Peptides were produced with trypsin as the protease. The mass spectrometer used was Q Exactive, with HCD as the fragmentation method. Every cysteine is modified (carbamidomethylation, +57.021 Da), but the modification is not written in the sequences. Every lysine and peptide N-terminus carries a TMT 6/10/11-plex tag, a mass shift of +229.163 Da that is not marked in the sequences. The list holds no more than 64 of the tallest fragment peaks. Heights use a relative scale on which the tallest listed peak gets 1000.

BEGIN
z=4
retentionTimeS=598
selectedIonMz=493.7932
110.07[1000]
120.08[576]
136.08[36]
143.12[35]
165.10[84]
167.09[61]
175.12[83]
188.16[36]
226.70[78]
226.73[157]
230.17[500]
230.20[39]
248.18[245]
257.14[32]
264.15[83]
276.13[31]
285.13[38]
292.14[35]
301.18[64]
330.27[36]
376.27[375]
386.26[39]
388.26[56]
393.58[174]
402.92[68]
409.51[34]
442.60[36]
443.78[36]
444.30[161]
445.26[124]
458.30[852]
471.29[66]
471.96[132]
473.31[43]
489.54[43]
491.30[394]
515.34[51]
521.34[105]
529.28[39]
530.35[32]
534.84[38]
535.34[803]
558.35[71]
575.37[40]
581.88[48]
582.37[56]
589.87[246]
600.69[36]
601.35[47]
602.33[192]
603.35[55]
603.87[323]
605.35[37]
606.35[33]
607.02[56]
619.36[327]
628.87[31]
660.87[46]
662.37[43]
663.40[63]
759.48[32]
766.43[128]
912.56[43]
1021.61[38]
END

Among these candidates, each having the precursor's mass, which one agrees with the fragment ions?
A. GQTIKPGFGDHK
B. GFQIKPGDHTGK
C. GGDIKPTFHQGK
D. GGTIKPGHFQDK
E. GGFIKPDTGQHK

Option D. Matched b and y fragment ions: 2 for A, 1 for B, 2 for C, 11 for D and 2 for E.

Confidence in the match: very high
Peak annotations: 376.27 [y1], 491.30 [y2], 619.36 [y3], 766.43 [y4], 529.28 [y7²⁺], 445.26 [b3], 558.35 [b4], 458.30 [b5²⁺], 535.34 [b7²⁺], 603.87 [b8²⁺], 402.92 [b8³⁺], 601.35 [y3-H2O], 602.33 [y3-NH3], 301.18 [y3-H2O²⁺], 530.35 [a4], 489.54 [precursor-NH3⁴⁺], 257.14 [internal-HF-CO], 276.13 [internal-FQ], 285.13 [internal-HF], 292.14 [internal-PGH], 110.07 [Imm-H], 120.08 [Imm-F], 230.17 [intact tag]